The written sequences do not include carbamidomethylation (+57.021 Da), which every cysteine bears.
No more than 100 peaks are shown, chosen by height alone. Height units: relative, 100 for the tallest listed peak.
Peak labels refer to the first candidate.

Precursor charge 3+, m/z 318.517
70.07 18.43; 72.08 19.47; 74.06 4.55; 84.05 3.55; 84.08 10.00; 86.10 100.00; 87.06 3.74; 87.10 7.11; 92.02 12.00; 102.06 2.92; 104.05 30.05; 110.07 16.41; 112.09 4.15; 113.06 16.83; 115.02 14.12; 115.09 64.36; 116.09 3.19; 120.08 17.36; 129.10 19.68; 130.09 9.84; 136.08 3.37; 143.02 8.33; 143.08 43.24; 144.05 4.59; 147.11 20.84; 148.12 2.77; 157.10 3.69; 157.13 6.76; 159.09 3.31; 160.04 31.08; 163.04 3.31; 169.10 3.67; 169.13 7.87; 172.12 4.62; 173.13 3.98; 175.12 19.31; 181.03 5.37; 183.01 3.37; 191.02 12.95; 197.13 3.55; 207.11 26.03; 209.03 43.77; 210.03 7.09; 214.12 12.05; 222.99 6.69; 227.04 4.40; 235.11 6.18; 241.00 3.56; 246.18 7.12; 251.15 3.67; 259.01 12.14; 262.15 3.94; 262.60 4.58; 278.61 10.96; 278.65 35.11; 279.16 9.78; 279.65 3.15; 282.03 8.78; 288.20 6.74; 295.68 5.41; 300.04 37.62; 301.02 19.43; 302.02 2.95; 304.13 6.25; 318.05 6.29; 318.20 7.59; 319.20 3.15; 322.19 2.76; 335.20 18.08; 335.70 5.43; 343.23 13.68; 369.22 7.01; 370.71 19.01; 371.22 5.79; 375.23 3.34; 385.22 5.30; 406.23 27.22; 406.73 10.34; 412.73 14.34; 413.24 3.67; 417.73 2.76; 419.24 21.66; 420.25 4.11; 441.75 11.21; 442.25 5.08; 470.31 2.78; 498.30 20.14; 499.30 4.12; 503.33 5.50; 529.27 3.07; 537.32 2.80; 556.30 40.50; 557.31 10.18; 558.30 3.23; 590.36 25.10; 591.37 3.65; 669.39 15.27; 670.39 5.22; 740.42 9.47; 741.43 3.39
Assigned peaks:
175.12: y1 +R
288.20: y2 +L
419.24: y3 +M
556.30: y4 +H
278.65: y4++
669.39: y5 +L
335.20: y5++
740.42: y6 +A
370.71: y6++
406.23: y7++ +A
441.75: y8++ +A
143.08: b2 +AA
214.12: b3 +A
115.09: a2
251.15: internal LH
322.19: internal ALH
86.10: imm L/I
104.05: imm M
110.07: imm H
112.09: imm R-NH3
87.10: imm L/I iso1
116.09: a2 iso1
279.16: y4++ iso1
279.65: y4++ iso2
335.70: y5++ iso1
371.22: y6++ iso1
406.73: y7++ iso1
420.25: y3 iso1
442.25: y8++ iso1
557.31: y4 iso1
558.30: y4 iso2
670.39: y5 iso1
741.43: y6 iso1
Call: AAAALHMLR
Confidence: 0.99
Chemical formula: C41H72N14O10S; Cleavages seen: 8 of 8; Organism: Homo sapiens; Residues the ladder does not order: none

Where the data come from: Biological source: Homo sapiens. Conditions of this sample: material: glioblastoma cell line cells. The spectra were recorded with HCD fragmentation.